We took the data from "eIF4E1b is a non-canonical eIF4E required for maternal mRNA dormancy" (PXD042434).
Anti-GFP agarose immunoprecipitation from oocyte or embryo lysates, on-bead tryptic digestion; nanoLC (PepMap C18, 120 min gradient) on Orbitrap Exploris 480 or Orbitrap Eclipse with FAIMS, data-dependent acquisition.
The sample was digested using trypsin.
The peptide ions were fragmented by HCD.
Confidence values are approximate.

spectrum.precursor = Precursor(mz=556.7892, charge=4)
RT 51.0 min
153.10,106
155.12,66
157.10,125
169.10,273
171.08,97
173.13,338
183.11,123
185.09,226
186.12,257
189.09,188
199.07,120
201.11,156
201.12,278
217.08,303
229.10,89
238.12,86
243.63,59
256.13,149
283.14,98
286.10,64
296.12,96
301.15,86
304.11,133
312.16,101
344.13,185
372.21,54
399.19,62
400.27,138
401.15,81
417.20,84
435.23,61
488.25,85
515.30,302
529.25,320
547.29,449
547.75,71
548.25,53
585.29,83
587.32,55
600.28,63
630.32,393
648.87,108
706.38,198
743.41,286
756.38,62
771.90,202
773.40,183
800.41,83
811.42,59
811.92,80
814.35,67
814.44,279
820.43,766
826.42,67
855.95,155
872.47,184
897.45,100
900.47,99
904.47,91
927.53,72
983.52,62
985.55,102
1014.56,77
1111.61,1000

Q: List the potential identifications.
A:
  LSESPAPMDGKPSLAIDDRPK: 0.99

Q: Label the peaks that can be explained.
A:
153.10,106 ?
155.12,66 ?
157.10,125 internal SP-CO
169.10,273 internal PA
171.08,97 ?
173.13,338 a2
183.11,123 b2-H2O
185.09,226 internal SP
186.12,257 internal GK
189.09,188 internal SE-CO
199.07,120 internal SE-H2O
201.11,156 internal PM-CO
201.12,278 b2
217.08,303 internal SE
229.10,89 internal PM
238.12,86 internal SPA-H2O
243.63,59 ?
256.13,149 internal SPA
283.14,98 ?
286.10,64 internal SES-H2O
296.12,96 ?
301.15,86 internal DGK
304.11,133 internal SES
312.16,101 b3-H2O
344.13,185 internal PMD
372.21,54 y6²⁺
399.19,62 b4-H2O
400.27,138 y3
401.15,81 internal PMDG
417.20,84 b4
435.23,61 ?
488.25,85 ?
515.30,302 y4
529.25,320 internal PMDGK
547.29,449 y15³⁺
547.75,71 ?
548.25,53 ?
585.29,83 b6
587.32,55 ?
600.28,63 ?
630.32,393 y5
648.87,108 y12²⁺
706.38,198 y13²⁺
743.41,286 y6
756.38,62 ?
771.90,202 y14²⁺
773.40,183 ?
800.41,83 ?
811.42,59 y15-H2O²⁺
811.92,80 y15-H2O²⁺ 13C
814.35,67 ?
814.44,279 y7
820.43,766 y15²⁺
826.42,67 ?
855.95,155 y16²⁺
872.47,184 ?
897.45,100 ?
900.47,99 ?
904.47,91 y17²⁺
927.53,72 y8
983.52,62 ?
985.55,102 ?
1014.56,77 y9
1111.61,1000 y10

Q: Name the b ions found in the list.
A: b2, b4 and b6.